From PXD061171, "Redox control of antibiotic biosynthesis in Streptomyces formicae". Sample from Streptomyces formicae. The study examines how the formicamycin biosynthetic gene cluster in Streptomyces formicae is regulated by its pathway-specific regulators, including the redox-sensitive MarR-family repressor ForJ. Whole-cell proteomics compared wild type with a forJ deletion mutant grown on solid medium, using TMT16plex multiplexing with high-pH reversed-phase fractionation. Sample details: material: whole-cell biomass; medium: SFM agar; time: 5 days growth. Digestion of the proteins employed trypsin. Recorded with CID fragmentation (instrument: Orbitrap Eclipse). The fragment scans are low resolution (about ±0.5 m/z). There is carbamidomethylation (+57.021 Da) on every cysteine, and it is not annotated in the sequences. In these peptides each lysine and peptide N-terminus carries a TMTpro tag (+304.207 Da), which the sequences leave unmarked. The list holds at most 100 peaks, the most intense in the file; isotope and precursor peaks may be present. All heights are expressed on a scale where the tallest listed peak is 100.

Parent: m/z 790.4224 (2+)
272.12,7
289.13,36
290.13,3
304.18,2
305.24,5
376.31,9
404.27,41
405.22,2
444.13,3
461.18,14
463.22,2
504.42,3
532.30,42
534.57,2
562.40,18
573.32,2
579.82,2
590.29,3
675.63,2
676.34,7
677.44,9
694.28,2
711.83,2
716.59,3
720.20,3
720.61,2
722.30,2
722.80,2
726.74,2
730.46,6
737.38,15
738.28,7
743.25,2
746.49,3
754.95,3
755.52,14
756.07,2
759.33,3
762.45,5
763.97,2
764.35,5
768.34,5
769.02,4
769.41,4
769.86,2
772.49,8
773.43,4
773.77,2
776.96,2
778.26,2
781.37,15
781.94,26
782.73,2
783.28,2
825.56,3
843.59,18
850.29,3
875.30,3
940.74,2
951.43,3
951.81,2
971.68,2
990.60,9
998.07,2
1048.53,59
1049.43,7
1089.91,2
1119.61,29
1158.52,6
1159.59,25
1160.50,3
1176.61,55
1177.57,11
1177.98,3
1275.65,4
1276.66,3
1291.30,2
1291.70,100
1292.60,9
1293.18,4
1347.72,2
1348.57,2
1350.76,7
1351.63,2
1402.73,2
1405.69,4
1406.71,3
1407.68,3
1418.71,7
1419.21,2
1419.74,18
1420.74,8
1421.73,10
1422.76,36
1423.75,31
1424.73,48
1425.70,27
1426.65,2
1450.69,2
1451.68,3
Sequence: VQPTIFEGDNR
Confidence: almost certain
Modified residues: only the fixed ones | Molecular formula: C63[13C]7H111N17[15N]2O22 | Precursor error: -1.5 ppm | Matched intensity: 57% | Backbone bonds with an ion: 9 of 10 | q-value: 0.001 | Neutral mass: 1578.830 Da | Peptide ends: one end was not made by the enzyme
Assigned peaks:
y2-17	272.12
y2	289.13
a1	376.31
b1 or y3	404.27
y4-17	444.13
y4	461.18
a2	504.42
b2	532.30
y5-17	573.32
y5	590.29
y6-17	720.20
b4	730.46
y6	737.38
y6 iso1	738.28
p-18^2	781.37
b5-18	825.56
b5	843.59
y8	951.43
b6	990.60
y9	1048.53
y9 iso1	1049.43
b7	1119.61
y10-18	1158.52
y10-17 or b8-17	1159.59
y10	1176.61
y10 iso1	1177.57
b9	1291.70
b9 iso1	1292.60
b10	1405.69
b10 iso1	1406.71